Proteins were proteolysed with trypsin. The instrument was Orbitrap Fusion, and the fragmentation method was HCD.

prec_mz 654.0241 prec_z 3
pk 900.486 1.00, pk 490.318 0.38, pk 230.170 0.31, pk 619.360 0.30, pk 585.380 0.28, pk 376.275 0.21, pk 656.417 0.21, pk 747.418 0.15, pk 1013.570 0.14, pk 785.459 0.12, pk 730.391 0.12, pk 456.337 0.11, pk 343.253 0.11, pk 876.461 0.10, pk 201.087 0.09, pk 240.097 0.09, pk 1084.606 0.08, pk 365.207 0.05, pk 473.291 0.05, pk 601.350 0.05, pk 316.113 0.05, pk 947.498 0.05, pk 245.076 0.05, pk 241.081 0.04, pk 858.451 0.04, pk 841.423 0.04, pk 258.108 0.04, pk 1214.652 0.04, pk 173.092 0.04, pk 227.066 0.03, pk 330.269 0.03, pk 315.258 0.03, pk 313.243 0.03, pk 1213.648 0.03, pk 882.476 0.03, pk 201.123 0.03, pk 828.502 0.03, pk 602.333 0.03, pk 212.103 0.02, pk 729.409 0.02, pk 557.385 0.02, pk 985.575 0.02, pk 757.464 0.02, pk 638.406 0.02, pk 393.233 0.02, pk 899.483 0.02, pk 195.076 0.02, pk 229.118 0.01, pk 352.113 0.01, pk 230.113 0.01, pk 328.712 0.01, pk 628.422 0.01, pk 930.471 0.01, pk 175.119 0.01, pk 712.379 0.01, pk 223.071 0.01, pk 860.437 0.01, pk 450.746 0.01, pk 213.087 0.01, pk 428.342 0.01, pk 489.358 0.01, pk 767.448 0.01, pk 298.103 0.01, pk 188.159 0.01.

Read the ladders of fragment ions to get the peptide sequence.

Neutral precursor mass: 1959.050 Da, from m/z 654.0241 at charge 3+.

Beginning at water plus a proton (19.018), read the y ions from the C-terminus:
y1 376.275: +357.257 = K(+229.16)
y2 490.318: +114.043 = N
y3 619.360: +129.042 = E
y4 747.418: +128.058 = Q
y5 876.461: +129.043 = E
y6 947.498: +71.037 = A
Interval from the last y ion to the full peptide (MH+): 1012.56 = a gap, not read here

b ions: N-terminus first, starting mass one proton (1.007):
b1 343.253: +342.246 = L/I with the terminal +229.16
b2 456.337: +113.084 = L/I
b3 585.380: +129.043 = E
b4 656.417: +71.037 = A
b5 785.459: +129.042 = E
b6 900.486: +115.027 = D
b7 1013.570: +113.084 = L/I
b8 1084.606: +71.036 = A
b9 1213.648: +129.042 = E

Assigned peptide [TMT6plex]-LLEAEDLAEQENK[TMT6plex], theoretical mass 1959.057 Da. Caveat: nothing in these steps tells L from I.

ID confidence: 99%
Annotated peaks: EA-CO internal 173.092, EA internal 201.087, DL-CO internal 201.123, ED-H2O internal 227.066, DL internal 229.118, EQ-CO internal 230.113, tag ion 230.170, EQ-H2O internal 240.097, ED internal 245.076, EQ internal 258.108, AED-H2O internal 298.103, a1 315.258, AED internal 316.113, b1 343.253, y4-H2O^2 365.207, y1 376.275, a2 428.342, b2 456.337, y2-NH3 473.291, y2 490.318, a3 557.385, b3 585.380, y3-H2O 601.350, y3-NH3 602.333, y3 619.360, a4 628.422, b4-H2O 638.406, b4 656.417, y4-H2O 729.409, y4-NH3 730.391, y4 747.418, a5 757.464, b5-H2O 767.448, b5 785.459, y5-H2O 858.451, y5 876.461, b6-H2O 882.476, b6 900.486, y6-NH3 930.471, y6 947.498, a7 985.575, b7 1013.570, b8 1084.606, b9 1213.648, b9 13C 1214.652